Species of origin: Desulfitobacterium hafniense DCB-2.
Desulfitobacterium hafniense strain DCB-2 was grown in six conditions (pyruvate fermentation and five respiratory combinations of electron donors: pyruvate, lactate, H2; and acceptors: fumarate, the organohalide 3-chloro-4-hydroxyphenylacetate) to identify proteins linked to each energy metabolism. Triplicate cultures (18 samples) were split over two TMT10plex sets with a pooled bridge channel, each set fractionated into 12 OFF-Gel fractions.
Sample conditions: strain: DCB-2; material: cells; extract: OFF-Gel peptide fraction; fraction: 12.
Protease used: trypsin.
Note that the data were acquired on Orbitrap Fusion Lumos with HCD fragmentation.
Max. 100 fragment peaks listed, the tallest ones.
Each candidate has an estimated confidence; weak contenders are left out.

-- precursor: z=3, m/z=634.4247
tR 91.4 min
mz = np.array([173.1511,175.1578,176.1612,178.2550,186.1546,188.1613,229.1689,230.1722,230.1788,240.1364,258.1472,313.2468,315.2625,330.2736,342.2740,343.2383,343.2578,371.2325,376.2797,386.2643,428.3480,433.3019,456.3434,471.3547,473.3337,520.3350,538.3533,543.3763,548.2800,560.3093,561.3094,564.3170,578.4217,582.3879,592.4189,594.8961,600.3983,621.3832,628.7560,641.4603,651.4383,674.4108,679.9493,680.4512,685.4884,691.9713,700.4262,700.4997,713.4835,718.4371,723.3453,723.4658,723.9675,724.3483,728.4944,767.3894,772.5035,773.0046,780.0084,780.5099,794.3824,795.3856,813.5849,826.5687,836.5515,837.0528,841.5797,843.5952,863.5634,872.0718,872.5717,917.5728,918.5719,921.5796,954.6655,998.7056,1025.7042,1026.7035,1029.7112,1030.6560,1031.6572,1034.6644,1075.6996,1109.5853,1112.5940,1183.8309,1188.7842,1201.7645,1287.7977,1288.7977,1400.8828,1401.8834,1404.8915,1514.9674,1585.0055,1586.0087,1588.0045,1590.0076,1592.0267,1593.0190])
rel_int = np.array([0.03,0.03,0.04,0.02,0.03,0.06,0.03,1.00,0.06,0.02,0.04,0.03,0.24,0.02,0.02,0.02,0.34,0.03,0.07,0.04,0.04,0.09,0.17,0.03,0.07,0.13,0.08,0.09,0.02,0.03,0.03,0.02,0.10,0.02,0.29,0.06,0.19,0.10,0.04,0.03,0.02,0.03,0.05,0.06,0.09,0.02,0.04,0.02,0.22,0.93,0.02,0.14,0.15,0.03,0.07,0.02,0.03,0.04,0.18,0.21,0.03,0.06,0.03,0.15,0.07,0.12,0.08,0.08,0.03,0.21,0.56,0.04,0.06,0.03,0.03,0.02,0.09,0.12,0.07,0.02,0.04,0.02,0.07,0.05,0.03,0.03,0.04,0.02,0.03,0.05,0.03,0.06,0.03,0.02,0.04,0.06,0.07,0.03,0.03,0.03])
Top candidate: [TMT6plex]-IISGILK[TMT6plex]PTSGK[TMT6plex] - near certain, 99%
Modifications: a TMT 6/10/11-plex tag on the N-terminus, a TMT 6/10/11-plex tag on K7 and a TMT 6/10/11-plex tag on K12
Formula: C79[13C]12H160N17[15N]3O22
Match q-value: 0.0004
From protein: ABC transporter related (Dhaf_4465, B8FVR6)
Neutral mass: 1900.252 Da
Marked peaks: 230.1722: intact tag, 240.1364: int. ISG-H2O, 258.1472: int. ISG, 315.2625: a1, 343.2578: b1, 371.2325: int. ISGI, 376.2797: y1, 428.3480: a2, 433.3019: y2, 456.3434: b2, 471.3547: int. LK[TMT6plex], 520.3350: y3, 538.3533: y6++, 543.3763: b3, 582.3879: b4-H2O, 592.4189: b7++, 594.8961: y7++, 600.3983: b4, 621.3832: y4, 641.4603: int. GILK[TMT6plex], 651.4383: y8++, 679.9493: y9++, 680.4512: y9++ iso1, 685.4884: a5, 700.4262: y5-H2O, 713.4835: b5, 718.4371: y5, 723.4658: y10++, 723.9675: y10++ iso1, 780.0084: y11++, 780.5099: y11++ iso1, 826.5687: b6, 1075.6996: y6, 1183.8309: b7, 1188.7842: y7